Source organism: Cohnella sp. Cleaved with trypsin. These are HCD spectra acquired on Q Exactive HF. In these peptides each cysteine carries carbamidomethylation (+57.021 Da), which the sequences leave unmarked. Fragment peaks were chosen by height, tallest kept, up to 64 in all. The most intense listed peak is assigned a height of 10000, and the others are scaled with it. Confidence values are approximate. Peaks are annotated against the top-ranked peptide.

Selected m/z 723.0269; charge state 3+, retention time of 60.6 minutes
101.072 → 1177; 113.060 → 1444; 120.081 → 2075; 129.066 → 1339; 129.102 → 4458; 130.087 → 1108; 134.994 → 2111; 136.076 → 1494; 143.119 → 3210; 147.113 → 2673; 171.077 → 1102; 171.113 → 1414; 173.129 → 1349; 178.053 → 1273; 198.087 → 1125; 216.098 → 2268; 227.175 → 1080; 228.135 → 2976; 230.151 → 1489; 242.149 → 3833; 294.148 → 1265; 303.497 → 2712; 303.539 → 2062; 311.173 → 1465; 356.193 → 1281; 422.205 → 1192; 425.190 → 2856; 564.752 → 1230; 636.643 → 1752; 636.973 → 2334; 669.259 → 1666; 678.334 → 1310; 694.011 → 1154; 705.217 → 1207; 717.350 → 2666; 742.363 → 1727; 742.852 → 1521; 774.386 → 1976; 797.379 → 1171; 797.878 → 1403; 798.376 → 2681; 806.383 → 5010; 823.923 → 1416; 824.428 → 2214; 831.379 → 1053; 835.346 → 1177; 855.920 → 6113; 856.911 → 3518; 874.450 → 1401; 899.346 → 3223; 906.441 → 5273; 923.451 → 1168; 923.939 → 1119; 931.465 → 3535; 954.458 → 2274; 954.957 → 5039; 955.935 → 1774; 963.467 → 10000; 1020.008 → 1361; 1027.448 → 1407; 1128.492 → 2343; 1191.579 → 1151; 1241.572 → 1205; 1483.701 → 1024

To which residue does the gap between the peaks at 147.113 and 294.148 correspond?
The two peaks differ by 147.035; this matches methionine (M) with oxidation, residue mass 147.035.

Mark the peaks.
147.11 y1, 294.15 y2, 425.19 y3, 669.26 y5, 899.35 y7, 1027.45 y8, 1128.49 y9, 564.75 y9²⁺, 1241.57 y10, 1483.70 y12, 742.36 y12²⁺, 806.38 y13²⁺, 855.92 y14²⁺, 906.44 y15²⁺, 963.47 y16²⁺, 1020.01 y17²⁺, 129.07 b2, 242.15 b3, 356.19 b4, 129.10 y1-H2O, 130.09 y1-NH3, 230.15 y2-CH4SO, 835.35 y7-CH4SO, 774.39 y13-CH4SO²⁺, 797.38 y13-H2O²⁺, 797.88 y13-NH3²⁺, 823.92 y14-CH4SO²⁺, 874.45 y15-CH4SO²⁺, 931.47 y16-CH4SO²⁺, 954.46 y16-H2O²⁺, 954.96 y16-NH3²⁺, 101.07 a2, 717.35 p-NH3³⁺, 143.12 int. GI-CO, 171.11 int. GI, 198.09 int. NT-H2O, 216.10 int. NT, 227.18 int. LI, 228.14 int. IN, 798.38 y13-NH3²⁺ M+1, 824.43 y14-CH4SO²⁺ M+1

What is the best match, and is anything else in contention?
- AGINTVQELITKTEEDMM(+15.99)K, probability 90%
- AGINTVQELITKTEEDM(+15.99)MK, probability 5%
Localization is not certain.

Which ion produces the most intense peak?
m/z 963.467: y16²⁺, the last 16 residues (NTVQELITKTEEDMMK), charge 2+.